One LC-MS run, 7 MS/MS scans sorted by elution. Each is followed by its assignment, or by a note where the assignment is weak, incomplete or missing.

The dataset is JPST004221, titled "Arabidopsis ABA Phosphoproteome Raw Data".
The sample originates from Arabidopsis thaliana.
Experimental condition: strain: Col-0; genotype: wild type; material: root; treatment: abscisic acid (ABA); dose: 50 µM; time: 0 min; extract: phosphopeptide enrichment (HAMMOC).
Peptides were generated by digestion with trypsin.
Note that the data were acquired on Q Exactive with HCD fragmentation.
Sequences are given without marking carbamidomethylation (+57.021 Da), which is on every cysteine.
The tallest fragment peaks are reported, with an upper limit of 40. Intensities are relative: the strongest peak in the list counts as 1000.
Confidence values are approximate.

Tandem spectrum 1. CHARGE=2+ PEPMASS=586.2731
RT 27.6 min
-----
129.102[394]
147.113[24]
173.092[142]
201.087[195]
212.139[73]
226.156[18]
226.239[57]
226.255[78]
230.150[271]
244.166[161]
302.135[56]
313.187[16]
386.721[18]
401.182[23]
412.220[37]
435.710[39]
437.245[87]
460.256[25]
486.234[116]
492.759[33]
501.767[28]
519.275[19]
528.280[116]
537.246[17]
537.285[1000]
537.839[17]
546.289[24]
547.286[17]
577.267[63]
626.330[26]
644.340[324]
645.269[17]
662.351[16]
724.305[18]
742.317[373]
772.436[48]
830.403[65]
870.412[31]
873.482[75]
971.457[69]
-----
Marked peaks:
- p-98^2, 537.29
- y1-18, 129.10
- y6, 742.32
- y6-98, 644.34
- internal-TK, 230.15
- b2, 201.09
- y2, 244.17
- a2, 173.09
- y8^2, 486.23
- y8-98^2, 437.25
- y8-98, 873.48
- internal-TK-18, 212.14
- y8, 971.46
- b8-98, 830.40
- p-18^2, 577.27
- b3, 302.14
- y7-98, 772.44
- y7^2, 435.71
- b4-18, 412.22
- y7, 870.41
- y9-98^2, 501.77
- y4-98, 460.26
- y1, 147.11
- y7-98^2, 386.72
- y2-18, 226.16
- y6-18, 724.31
- y5-98, 547.29
- y5, 645.27
- y3-98, 313.19
Proposed sequence: AETKPSFS[Phospho]PK
Est. probability: 98%
Elemental formula: C49H79N12O19P
Calculated monoisotopic mass: 1170.5322 Da
Explained intensity: 90%
Order not fixed by the main ion series: A1-E2, S6-S8

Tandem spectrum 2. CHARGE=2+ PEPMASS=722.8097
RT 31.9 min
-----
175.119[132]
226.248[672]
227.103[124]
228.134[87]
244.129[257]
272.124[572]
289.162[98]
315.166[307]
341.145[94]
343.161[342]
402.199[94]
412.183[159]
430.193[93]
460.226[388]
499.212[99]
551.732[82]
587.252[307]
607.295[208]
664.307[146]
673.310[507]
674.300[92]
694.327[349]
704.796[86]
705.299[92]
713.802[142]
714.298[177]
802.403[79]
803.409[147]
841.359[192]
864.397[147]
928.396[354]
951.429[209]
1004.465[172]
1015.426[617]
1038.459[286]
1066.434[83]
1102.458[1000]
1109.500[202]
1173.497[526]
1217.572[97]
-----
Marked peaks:
- y9, 1102.46
- y8, 1015.43
- b3, 272.12
- y10, 1173.50
- y7, 928.40
- b4, 343.16
- a4, 315.17
- y10^2, 587.25
- a3, 244.13
- p-17^2, 714.30
- b5-18, 412.18
- p-18^2, 713.80
- y1, 175.12
- b6-18, 499.21
- a5, 402.20
- b5, 430.19
- y9^2, 551.73
Proposed sequence: AAEASSPPY[Phospho]QTSR
Est. probability: 85%
Next best: none of these (confidence 15%)
Elemental formula: C57H90N17O25P
Calculated monoisotopic mass: 1443.6031 Da
Explained intensity: 54%
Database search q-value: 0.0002
Order not fixed by the main ion series: A1-E3, P7-S12

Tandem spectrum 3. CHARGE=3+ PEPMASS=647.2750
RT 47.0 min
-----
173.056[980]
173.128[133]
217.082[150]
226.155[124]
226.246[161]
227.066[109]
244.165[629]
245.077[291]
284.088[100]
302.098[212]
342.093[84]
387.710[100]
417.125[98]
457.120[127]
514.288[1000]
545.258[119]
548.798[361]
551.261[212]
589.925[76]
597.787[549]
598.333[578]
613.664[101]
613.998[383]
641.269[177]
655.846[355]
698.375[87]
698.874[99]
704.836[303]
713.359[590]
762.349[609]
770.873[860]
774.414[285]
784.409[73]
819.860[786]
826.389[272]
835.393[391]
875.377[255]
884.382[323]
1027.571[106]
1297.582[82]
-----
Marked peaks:
- y9^2, 514.29
- b2, 173.06
- y14-98^2, 770.87
- y14^2, 819.86
- y2, 244.17
- y13^2, 762.35
- y13-98^2, 713.36
- y11-98^2, 598.33
- y10^2, 597.79
- y15-98^2, 835.39
- y10-98^2, 548.80
- y12-98^2, 655.85
- y15^2, 884.38
- y12^2, 704.84
- internal-DE, 245.08
- y7, 774.41
- y15-18^2, 875.38
- b3, 302.10
- p-18^3, 641.27
- internal-DE-28, 217.08
- y2-18, 226.16
- internal-DE-18, 227.07
- y9, 1027.57
- b3-18, 284.09
- y7^2, 387.71
- b4, 417.13
- y15^3, 589.93
Proposed sequence: GDEDDDVS[Phospho]PRPFGTQPK
Est. probability: 99%
Elemental formula: C78H119N22O34P
Calculated monoisotopic mass: 1938.7997 Da
Explained intensity: 84%
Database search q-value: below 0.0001
Order not fixed by the main ion series: G1-D2, D6-V7, P9-R10, P11-Q15, P16-K17

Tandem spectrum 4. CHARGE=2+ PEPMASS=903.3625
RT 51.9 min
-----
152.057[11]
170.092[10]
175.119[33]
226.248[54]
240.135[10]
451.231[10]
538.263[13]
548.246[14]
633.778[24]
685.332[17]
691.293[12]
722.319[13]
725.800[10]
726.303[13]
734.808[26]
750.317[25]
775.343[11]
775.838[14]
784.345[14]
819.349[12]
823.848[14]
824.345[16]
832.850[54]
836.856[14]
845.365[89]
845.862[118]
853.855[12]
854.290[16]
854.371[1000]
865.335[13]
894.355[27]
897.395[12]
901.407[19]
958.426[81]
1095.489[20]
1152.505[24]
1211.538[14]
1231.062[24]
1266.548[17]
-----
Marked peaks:
- p-98^2, 854.37
- y8, 958.43
- y1, 175.12
- p-18^2, 894.36
- y13^2, 734.81
- b8-98, 750.32
- y10, 1152.51
- y11^2, 633.78
- y9, 1095.49
- y7, 901.41
- y11, 1266.55
- y5, 685.33
- y14-17^2, 775.84
- y14^2, 784.35
- y9^2, 548.25
- y4, 538.26
- y13-17^2, 726.30
- y12^2, 691.29
- y14-18^2, 775.34
- y3, 451.23
- y13-18^2, 725.80
- b3-98, 240.14
Proposed sequence: AS[Phospho]VSDNGHGSEFSFER
Est. probability: 80%
Next best: ASVS[Phospho]DNGHGSEFSFER (confidence 20%)

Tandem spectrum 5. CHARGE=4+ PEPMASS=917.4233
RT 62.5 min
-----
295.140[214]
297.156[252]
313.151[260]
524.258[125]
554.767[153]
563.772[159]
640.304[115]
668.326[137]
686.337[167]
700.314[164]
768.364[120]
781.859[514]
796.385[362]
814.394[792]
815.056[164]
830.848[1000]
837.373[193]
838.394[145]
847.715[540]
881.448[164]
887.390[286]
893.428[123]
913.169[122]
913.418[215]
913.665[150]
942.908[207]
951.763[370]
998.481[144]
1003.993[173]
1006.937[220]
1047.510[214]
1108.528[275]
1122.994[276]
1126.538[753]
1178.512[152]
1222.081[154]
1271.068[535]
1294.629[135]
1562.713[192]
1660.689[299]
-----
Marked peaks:
- y14^2, 830.85
- b7, 814.39
- b10, 1126.54
- y22^3, 847.72
- y22^2, 1271.07
- y14-98^2, 781.86
- y25^3, 951.76
- b7-18, 796.39
- y14, 1660.69
- y15^2, 887.39
- y19^2, 1122.99
- b10-18, 1108.53
- internal-QPS, 313.15
- internal-QPA, 297.16
- y17-17^2, 1006.94
- p-17^4 iso1, 913.42
- internal-QPS-18, 295.14
- y9, 1047.51
- y16-17^2, 942.91
- y7, 837.37
- y14-98, 1562.71
- b18^2, 1003.99
- b6, 686.34
- y6, 700.31
- b10^2, 563.77
- y22-98^2, 1222.08
- b10-18^2, 554.77
- y20-17^2, 1178.51
- p-17^4 iso2, 913.67
- y15-98^2, 838.39
- b9, 998.48
- b6-18, 668.33
- b12, 1294.63
- y9^2, 524.26
- b8-18, 893.43
- p-17^4, 913.17
- y11-98^2, 640.30
Proposed sequence: EKVEAEQPSQPAQSQQQLPEGYS[Phospho]PIHSSEYSK
Est. probability: 90%
Elemental formula: C154H237N42O60P
Calculated monoisotopic mass: 3665.6523 Da
Explained intensity: 96%
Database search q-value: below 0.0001
From protein: Binding partner of ACD11 1 (BPA1, Q9LFD5)
Order not fixed by the main ion series: E1-E6, P8-S9, P11-A12, S14-Q17, P19-S23, P24-I25, S27-K32

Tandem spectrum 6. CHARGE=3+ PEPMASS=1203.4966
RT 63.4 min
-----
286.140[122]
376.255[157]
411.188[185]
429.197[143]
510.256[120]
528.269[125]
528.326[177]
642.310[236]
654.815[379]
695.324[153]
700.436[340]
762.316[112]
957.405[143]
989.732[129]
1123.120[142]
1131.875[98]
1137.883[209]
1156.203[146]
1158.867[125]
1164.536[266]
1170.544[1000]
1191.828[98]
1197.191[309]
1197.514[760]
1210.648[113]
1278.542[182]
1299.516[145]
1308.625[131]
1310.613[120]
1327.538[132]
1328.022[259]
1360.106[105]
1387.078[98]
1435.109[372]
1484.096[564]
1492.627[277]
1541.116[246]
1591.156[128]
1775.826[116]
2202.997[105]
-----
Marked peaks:
- y25^2, 1484.10
- y25-98^2, 1435.11
- y26^2, 1541.12
- b6, 642.31
- b4-18, 411.19
- y22-98^2, 1278.54
- y4, 528.33
- y5, 695.32
- b4, 429.20
- y22^2, 1327.54
- b5, 528.27
- internal-GEV, 286.14
- b5-18, 510.26
Proposed sequence: EIGEVNPSEGPMGSESQDDYDNYERDS[Phospho]PQRK
Est. probability: 55%
Next best: none of these (confidence 45%)

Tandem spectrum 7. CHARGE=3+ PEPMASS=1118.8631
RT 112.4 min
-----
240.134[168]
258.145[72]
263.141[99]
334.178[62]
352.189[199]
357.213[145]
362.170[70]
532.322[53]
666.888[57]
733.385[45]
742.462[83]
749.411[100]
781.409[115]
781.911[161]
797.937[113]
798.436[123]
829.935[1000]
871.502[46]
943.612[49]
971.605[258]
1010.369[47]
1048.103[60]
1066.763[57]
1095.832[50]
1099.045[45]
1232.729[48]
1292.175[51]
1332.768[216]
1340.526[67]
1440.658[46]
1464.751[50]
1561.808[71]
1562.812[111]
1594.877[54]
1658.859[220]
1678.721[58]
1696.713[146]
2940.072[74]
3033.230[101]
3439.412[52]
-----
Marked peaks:
- y14^2, 829.94
- y14, 1658.86
- b3-18, 240.13
- y13^2 iso1, 781.91
- b17, 1696.71
- b4, 357.21
- y14-64^2 iso1, 798.44
- y13^2, 781.41
- y14-64^2, 797.94
- y13 iso1, 1562.81
- y13-64^2, 749.41
- y6, 742.46
- b3, 258.15
- y13, 1561.81
- b17-18, 1678.72
- y4, 532.32
- y12, 1464.75
- y7, 871.50
Proposed sequence: GSLVPSS[Phospho]PNSM[Oxidation]AAATTQPPPM[Oxidation]YSVEPLPLFR
Est. probability: 60%
Next best: GSLVPS[Phospho]SPNSM[Oxidation]AAATTQPPPM[Oxidation]YSVEPLPLFR (confidence 15%); GSLVPSSPNS[Phospho]M[Oxidation]AAATTQPPPM[Oxidation]YSVEPLPLFR (confidence 10%); none of these (confidence 15%)
From protein: Serine/threonine protein phosphatase 2A 57 kDa regulatory subunit B' alpha isoform (B'ALPHA, O04375)